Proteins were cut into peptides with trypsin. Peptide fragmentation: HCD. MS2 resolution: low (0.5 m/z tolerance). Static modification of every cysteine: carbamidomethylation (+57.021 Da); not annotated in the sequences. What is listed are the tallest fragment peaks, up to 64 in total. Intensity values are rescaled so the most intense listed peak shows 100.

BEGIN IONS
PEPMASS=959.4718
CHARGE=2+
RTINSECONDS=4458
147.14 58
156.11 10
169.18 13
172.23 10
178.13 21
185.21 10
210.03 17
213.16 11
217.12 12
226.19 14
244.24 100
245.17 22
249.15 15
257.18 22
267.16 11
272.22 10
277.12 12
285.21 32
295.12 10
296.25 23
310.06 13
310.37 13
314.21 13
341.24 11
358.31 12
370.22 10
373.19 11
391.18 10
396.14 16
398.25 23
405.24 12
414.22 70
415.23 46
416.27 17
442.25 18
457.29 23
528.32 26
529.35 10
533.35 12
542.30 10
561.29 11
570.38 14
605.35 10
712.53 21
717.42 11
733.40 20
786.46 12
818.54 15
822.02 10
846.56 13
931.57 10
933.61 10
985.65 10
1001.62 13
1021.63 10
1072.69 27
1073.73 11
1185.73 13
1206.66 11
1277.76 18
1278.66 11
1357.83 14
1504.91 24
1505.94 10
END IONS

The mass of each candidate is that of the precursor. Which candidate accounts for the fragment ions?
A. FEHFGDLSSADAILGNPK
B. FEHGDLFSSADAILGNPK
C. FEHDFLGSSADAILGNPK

Candidate A: FEHFGDLSSADAILGNPK.

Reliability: 99%
Peak identities: y1 147.14; y2-H2O 226.19; y2 244.24; a2 249.15; b2 277.12; y3-NH3 341.24; y3 358.31; y4-NH3 398.25; b3 414.22; y5 528.32; y5+i 529.35; a4 533.35; b4 561.29; y7 712.53; b6 733.40; a7 818.54; b7 846.56; b8 933.61; y10 985.65; y11 1072.69; y11+i 1073.73; y12 1185.73; b11 1206.66; b12 1277.76; b12+i 1278.66; y14 1357.83; y15 1504.91; y15+i 1505.94